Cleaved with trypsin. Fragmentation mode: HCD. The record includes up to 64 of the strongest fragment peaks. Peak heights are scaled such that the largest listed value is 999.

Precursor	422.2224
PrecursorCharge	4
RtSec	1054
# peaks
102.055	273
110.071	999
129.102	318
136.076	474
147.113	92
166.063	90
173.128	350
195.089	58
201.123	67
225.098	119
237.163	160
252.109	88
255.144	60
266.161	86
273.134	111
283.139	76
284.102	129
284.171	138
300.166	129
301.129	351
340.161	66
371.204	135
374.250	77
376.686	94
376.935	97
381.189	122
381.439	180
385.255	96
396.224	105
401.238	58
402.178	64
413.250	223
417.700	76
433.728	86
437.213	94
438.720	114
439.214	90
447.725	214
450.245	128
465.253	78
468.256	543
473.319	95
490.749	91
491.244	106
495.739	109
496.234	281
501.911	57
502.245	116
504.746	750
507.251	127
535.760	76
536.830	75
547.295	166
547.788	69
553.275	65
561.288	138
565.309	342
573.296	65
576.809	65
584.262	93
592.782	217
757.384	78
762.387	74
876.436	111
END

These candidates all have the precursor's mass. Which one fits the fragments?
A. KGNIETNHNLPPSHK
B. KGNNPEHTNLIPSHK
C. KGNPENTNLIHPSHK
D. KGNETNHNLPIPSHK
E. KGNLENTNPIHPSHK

A. Totals of matched b and y ions: 12 for A, 6 for B, 5 for C, 7 for D and 8 for E.

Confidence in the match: 99%
Interpreted peaks: 102.055 (imm(E)), 110.071 (imm(H)), 129.102 (y1-H2O), 147.113 (y1), 225.098 (SH internal), 252.109 (NH internal), 266.161 (y2-H2O), 283.139 (b3-NH3), 284.171 (y2), 300.166 (b3), 371.204 (y3), 385.255 (a4), 396.224 (b4-NH3), 413.250 (b4), 438.720 (b8-H2O(2+)), 439.214 (b8-NH3(2+)), 447.725 (b8(2+)), 450.245 (y4-H2O), 465.253 (y8(2+)), 468.256 (y4), 495.739 (b9-H2O(2+)), 496.234 (b9-NH3(2+)), 504.746 (b9(2+)), 547.295 (y5-H2O), 561.288 (b10(2+)), 565.309 (y5), 757.384 (b7), 876.436 (b8-H2O)